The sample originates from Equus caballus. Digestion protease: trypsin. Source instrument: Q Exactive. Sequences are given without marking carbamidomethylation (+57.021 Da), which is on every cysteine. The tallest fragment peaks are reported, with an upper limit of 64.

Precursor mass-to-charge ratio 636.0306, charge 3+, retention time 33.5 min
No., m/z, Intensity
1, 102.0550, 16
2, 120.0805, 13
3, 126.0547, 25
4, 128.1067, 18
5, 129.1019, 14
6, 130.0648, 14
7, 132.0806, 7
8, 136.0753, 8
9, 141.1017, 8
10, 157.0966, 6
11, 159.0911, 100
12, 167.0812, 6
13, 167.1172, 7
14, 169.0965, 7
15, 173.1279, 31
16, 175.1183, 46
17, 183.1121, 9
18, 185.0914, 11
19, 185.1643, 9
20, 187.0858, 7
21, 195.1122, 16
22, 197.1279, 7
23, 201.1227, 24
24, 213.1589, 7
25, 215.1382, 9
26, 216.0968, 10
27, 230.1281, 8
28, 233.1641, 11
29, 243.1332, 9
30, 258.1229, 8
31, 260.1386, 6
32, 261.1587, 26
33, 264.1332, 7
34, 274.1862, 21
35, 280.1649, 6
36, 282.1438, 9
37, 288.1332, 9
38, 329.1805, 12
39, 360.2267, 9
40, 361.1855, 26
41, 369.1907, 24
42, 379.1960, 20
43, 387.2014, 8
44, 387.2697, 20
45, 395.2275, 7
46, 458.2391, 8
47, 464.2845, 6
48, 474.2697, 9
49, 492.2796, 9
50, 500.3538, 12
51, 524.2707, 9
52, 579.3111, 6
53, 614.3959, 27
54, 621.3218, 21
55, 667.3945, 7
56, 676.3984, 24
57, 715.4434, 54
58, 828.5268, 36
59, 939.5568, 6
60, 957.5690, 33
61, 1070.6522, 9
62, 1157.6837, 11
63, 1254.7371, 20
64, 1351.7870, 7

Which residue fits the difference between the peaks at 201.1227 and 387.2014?
Here the gap is 186.0787, a match for tryptophan (W) with its residue mass of 186.0793.

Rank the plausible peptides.
1. VTWAPPPSIELTNLLVR: 0.99

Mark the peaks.
102.0550 is immonium E, 141.1017 is internal AP-CO, 157.0966 is internal PS-CO, 159.0911 is immonium W, 167.0812 is internal PS-H2O, 167.1172 is internal PP-CO, 169.0965 is internal AP, 173.1279 is a2, 175.1183 is y1, 183.1121 is b2-H2O, 185.0914 is internal PS, 185.1643 is internal LV-CO, 195.1122 is internal PP, 197.1279 is internal LT-H2O, 201.1227 is b2, 213.1589 is internal LV, 215.1382 is internal LT, 216.0968 is internal TN, 230.1281 is internal WA-CO, 243.1332 is internal IE, 258.1229 is internal WA, 260.1386 is internal TW-CO, 264.1332 is internal PPS-H2O, 274.1862 is y2, 282.1438 is internal PPS, 288.1332 is internal TW, 329.1805 is internal LTN, 369.1907 is b3-H2O, 379.1960 is internal PPPS, 387.2014 is b3, 387.2697 is y3, 395.2275 is internal PPSI, 458.2391 is b4, 492.2796 is internal PPPSI, 500.3538 is y4, 524.2707 is internal PPSIE, 614.3959 is y5, 621.3218 is internal PPPSIE, 667.3945 is y12-H2O²⁺, 676.3984 is y12²⁺, 715.4434 is y6, 828.5268 is y7, 939.5568 is y8-H2O, 957.5690 is y8, 1070.6522 is y9, 1157.6837 is y10, 1254.7371 is y11, 1351.7870 is y12

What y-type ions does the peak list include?
y1, y2, y3, y4, y5, y6, y7, y8, y9, y10, y11 and y12.